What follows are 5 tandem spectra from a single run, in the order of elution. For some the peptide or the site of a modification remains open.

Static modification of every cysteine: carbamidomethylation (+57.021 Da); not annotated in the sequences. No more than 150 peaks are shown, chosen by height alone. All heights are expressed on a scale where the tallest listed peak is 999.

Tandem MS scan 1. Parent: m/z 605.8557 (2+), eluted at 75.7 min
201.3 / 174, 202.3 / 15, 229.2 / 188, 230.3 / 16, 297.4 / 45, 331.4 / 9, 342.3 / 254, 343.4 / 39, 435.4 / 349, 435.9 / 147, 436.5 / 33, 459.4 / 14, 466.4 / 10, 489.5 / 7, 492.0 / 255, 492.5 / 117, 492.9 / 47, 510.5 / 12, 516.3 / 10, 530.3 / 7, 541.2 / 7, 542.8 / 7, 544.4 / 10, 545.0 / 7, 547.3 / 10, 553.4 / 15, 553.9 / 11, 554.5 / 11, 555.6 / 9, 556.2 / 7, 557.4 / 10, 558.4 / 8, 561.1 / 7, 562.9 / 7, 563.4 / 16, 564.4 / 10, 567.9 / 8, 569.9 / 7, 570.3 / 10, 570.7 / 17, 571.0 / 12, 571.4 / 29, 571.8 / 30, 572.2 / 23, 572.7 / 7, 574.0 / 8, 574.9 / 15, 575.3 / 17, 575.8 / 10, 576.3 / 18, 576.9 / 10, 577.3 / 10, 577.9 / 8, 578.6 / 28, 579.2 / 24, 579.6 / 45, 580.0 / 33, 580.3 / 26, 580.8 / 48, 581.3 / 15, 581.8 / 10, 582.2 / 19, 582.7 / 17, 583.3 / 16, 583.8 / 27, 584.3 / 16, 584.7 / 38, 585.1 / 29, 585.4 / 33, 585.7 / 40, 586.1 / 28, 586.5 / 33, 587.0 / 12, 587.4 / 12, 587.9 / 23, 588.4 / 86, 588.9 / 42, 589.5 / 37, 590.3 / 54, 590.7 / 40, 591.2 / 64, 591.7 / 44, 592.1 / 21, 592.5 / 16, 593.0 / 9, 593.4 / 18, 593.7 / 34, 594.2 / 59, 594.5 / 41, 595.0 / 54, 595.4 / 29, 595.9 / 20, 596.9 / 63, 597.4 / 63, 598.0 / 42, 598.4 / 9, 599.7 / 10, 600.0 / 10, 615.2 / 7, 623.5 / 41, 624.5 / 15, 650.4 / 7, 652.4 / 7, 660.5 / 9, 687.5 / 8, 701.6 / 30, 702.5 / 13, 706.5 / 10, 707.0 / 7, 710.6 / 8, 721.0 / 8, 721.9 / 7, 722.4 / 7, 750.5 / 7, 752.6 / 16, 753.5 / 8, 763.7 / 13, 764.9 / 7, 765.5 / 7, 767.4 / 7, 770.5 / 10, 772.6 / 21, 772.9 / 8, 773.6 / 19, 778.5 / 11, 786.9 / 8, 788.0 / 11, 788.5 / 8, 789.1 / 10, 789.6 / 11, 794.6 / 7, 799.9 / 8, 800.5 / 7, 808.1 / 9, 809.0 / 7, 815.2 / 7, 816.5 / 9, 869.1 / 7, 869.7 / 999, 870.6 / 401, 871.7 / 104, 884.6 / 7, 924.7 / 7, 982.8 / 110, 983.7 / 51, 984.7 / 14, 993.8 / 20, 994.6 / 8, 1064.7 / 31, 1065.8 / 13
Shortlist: unknown

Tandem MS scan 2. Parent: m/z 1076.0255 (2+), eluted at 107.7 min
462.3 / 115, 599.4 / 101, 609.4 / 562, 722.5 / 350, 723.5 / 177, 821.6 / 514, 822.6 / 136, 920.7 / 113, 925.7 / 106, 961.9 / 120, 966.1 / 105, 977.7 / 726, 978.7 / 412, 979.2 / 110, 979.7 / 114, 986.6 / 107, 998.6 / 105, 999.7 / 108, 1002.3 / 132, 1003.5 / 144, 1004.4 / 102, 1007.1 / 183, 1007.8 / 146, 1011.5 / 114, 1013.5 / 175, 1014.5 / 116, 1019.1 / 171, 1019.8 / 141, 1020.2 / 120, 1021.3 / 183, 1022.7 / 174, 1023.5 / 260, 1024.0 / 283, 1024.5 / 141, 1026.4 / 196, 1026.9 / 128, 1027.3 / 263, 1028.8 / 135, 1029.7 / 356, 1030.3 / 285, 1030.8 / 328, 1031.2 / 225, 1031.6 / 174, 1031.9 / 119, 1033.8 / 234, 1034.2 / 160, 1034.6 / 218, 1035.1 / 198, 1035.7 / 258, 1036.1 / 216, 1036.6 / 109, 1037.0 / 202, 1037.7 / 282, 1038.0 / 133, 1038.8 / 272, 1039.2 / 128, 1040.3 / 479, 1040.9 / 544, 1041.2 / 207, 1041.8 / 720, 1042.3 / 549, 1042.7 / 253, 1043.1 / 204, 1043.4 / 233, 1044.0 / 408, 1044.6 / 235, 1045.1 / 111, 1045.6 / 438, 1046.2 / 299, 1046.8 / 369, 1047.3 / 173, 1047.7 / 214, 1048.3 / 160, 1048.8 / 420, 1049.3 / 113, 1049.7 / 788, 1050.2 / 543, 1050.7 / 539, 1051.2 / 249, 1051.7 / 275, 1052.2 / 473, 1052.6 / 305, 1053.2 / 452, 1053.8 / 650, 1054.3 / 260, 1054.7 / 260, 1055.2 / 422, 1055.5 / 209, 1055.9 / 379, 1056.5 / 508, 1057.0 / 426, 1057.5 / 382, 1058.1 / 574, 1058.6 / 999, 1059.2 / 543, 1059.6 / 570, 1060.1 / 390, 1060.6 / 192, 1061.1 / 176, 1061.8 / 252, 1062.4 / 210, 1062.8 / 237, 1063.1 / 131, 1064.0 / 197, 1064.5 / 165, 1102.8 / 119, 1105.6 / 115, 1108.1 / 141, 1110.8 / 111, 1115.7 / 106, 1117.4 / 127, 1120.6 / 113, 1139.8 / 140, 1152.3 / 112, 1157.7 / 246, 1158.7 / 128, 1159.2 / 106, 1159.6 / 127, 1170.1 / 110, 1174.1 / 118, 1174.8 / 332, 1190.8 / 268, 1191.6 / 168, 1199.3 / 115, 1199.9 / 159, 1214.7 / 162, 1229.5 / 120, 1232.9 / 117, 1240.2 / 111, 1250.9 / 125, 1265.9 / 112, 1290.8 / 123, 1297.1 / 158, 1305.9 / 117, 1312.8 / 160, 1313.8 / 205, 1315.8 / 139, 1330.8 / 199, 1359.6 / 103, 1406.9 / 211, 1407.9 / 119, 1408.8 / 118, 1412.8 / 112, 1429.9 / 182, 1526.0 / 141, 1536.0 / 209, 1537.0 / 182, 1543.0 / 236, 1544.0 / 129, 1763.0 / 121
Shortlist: not identified

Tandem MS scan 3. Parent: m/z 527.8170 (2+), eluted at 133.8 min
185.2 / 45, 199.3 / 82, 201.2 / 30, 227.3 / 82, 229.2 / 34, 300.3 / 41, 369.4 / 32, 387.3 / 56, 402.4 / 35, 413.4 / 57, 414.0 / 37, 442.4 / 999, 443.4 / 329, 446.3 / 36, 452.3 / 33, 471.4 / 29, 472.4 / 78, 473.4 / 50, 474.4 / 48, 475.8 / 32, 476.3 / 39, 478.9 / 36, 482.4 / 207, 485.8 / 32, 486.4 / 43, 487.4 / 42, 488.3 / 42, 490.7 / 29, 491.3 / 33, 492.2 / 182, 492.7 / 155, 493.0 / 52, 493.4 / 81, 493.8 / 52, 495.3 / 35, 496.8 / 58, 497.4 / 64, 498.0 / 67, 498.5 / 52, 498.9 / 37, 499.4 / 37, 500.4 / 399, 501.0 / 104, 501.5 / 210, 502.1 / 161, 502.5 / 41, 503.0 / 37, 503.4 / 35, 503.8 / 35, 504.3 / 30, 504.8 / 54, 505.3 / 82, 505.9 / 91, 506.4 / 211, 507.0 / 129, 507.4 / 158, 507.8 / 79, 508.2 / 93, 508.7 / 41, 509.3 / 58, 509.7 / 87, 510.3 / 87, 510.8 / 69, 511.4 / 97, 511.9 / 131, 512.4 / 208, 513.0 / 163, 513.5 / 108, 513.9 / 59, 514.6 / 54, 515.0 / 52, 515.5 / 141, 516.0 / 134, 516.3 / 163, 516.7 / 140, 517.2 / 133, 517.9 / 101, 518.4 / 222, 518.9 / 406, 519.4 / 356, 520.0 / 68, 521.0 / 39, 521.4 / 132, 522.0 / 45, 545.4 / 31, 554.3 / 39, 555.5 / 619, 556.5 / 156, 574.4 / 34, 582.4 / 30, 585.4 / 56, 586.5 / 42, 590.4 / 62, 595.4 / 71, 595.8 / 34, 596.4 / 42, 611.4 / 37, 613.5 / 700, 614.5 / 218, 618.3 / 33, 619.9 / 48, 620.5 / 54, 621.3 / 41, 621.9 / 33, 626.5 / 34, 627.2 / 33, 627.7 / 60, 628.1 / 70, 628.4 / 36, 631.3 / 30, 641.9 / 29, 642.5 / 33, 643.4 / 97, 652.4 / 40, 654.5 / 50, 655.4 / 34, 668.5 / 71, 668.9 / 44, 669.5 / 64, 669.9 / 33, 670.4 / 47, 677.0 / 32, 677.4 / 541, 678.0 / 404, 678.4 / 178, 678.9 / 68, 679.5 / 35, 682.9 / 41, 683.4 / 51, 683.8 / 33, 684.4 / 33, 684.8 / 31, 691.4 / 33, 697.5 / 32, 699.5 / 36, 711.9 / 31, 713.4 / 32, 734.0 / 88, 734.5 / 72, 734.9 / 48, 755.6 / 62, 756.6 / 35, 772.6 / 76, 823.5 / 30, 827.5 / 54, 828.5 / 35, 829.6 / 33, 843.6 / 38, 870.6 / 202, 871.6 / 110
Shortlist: no peptide assigned

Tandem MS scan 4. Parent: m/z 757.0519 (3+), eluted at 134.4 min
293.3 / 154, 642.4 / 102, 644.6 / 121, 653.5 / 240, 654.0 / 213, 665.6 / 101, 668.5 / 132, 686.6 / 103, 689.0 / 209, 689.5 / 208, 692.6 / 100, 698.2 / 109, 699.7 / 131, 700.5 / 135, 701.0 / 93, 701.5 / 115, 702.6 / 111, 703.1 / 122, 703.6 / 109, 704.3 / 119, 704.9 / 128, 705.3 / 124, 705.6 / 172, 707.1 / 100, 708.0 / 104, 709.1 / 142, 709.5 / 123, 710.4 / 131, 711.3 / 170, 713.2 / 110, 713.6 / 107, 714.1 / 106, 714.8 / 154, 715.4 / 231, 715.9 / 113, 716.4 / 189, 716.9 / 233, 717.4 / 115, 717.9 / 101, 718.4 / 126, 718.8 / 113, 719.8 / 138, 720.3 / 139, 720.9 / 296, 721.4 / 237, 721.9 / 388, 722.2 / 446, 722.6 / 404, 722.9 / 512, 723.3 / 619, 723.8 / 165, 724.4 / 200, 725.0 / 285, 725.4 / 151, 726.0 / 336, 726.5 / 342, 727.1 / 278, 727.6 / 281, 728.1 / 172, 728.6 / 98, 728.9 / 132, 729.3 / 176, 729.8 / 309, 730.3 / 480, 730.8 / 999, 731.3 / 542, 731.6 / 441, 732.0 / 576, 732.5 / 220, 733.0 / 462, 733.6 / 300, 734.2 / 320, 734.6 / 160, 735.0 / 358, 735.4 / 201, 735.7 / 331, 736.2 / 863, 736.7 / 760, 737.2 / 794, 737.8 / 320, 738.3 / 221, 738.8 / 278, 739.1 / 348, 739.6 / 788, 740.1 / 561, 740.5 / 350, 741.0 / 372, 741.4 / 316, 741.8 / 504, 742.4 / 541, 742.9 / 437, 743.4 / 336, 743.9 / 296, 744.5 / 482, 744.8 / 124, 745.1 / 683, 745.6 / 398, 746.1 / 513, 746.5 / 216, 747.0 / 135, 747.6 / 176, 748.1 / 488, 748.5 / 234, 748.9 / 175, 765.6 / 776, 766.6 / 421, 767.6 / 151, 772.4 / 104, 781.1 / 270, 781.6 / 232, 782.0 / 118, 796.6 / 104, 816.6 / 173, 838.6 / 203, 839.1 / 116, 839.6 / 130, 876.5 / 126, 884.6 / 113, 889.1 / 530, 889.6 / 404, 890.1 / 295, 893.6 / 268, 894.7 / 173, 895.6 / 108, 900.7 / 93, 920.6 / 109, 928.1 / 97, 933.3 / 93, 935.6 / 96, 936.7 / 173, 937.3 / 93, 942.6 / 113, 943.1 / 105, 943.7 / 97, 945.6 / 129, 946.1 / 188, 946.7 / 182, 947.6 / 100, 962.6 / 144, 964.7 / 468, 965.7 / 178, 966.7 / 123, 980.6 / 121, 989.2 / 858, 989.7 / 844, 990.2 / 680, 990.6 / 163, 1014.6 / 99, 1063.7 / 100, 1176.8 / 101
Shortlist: no confident match

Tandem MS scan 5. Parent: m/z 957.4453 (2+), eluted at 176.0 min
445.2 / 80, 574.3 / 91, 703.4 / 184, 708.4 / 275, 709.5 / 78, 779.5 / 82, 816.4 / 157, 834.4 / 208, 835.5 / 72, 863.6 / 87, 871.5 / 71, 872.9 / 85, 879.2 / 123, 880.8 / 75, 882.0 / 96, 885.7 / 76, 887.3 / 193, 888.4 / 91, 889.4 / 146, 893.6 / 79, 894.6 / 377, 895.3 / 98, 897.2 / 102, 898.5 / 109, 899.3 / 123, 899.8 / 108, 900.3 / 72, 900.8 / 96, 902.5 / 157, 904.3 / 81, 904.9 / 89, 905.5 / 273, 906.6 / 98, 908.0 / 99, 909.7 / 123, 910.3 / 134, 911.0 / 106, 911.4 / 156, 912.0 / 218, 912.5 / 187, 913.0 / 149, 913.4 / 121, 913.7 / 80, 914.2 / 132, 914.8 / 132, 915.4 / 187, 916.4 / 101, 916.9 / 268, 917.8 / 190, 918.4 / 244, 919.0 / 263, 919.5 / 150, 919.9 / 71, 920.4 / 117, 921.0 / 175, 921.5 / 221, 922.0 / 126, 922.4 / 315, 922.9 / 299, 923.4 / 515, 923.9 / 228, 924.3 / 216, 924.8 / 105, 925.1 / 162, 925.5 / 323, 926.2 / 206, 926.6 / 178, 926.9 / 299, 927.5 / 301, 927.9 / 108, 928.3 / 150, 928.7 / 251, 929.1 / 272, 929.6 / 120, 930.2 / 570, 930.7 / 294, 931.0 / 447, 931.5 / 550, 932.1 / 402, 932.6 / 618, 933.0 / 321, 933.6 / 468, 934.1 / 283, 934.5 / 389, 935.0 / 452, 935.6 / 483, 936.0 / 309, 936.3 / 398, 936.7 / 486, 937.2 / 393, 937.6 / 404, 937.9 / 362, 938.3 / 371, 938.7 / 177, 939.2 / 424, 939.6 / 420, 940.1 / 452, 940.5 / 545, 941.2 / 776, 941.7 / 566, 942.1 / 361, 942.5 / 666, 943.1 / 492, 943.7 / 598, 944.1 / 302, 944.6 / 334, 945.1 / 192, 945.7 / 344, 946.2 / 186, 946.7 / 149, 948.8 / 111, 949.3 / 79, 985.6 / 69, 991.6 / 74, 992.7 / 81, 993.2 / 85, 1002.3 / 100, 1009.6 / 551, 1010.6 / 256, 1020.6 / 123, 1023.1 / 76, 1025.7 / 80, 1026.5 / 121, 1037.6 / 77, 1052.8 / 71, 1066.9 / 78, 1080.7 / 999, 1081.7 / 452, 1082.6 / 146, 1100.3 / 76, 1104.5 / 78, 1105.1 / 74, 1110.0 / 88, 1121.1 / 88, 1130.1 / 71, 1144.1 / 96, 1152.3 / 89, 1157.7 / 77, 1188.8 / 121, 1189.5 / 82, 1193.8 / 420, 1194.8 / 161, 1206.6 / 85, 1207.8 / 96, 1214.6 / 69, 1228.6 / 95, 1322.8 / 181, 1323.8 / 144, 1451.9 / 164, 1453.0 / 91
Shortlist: not identified

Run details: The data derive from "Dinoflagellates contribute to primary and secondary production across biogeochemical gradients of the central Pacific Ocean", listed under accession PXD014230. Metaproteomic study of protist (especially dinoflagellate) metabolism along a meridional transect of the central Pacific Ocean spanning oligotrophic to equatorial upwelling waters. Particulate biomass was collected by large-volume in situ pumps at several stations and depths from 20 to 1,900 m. Sample details: organism: marine plankton community; material: particulate biomass on filter; setting: 200 m depth; station: 5. The protein sample was treated with trypsin for digestion. Measurements were performed with Orbitrap Fusion as the instrument. The fragment scans are low resolution (about ±0.5 m/z).